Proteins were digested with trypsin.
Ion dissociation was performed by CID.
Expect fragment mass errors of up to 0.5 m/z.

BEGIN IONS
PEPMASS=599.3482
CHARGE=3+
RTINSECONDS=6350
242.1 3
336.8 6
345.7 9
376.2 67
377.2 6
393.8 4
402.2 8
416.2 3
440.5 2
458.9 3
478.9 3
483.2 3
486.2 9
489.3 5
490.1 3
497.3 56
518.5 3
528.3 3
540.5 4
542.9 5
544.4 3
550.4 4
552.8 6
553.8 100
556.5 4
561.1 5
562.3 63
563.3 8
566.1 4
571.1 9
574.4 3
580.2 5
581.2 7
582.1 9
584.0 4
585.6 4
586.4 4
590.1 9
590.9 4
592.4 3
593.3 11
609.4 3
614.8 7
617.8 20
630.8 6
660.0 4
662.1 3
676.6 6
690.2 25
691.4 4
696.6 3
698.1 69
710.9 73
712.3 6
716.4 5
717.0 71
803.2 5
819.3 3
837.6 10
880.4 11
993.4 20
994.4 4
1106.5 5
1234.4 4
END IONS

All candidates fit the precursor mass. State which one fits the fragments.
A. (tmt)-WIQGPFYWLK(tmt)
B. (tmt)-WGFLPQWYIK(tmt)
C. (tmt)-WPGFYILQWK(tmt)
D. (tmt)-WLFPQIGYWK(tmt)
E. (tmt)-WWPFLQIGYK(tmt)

Choose C, (tmt)-WPGFYILQWK(tmt). b and y ions matched to peaks: 4 for A, 5 for B, 14 for C, 7 for D and 4 for E.

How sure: 99%
Assigned peaks:
- 345.7: y3(2+)
- 376.2: y1
- 377.2: y1 iso1
- 416.2: b1
- 458.9: y5(2+)
- 497.3: b6(2+)
- 540.5: y6(2+)
- 553.8: b7(2+)
- 562.3: y2
- 563.3: y2 iso1
- 593.3: prec-H2O(3+)
- 617.8: b8(2+)
- 690.2: y3
- 691.4: y3 iso1
- 710.9: b9(2+)
- 717.0: b4
- 880.4: b5
- 993.4: b6
- 994.4: b6 iso1
- 1106.5: b7